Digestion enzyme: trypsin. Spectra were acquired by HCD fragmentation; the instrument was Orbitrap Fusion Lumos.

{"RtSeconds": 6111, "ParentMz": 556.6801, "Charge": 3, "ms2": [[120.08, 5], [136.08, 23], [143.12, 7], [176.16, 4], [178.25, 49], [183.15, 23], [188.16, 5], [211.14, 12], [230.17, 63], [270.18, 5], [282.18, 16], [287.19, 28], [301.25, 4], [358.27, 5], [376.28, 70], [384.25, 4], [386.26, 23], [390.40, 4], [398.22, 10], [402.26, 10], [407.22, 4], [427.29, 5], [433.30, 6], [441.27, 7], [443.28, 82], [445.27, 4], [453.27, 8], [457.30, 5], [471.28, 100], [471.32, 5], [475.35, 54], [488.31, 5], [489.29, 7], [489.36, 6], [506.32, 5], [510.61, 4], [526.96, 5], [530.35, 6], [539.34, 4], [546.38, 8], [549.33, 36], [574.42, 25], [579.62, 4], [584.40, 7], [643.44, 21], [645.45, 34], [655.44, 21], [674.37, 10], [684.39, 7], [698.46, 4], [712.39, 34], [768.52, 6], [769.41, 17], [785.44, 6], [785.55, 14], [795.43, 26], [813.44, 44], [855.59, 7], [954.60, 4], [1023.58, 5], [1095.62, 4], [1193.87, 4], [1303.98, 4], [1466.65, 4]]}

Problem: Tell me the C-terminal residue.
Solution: K = lysine.

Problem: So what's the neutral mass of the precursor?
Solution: 1667.018 Da, where the mass equals 3 times (m/z − 1.00728).

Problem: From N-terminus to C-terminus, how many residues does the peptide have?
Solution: It contains 11 residues.

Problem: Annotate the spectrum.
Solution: 376.28 -> y1 | 475.35 -> y2 | 574.42 -> y3 | 645.45 -> y4 | 855.59 -> y6 | 287.19 -> b1 | 386.26 -> b2 | 549.33 -> b3 | 712.39 -> b4 | 813.44 -> b5 | 1023.58 -> b7 | 795.43 -> b5-H2O | 358.27 -> a2 | 684.39 -> a4 | 785.44 -> a5 | 270.18 -> internal AVV | 282.18 -> internal PLA | 136.08 -> immonium Y | 230.17 -> cleaved tag

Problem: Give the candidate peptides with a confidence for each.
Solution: [TMT6plex]-GVYYTPLAVVK[TMT6plex] (prob. 0.99)

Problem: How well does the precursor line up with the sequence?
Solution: theoretical_mz=556.6761; error=+7.2 ppm.

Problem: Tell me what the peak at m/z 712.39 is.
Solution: Identity of m/z 712.39: b4 - the first 4 residues (GVYY), charge 1+.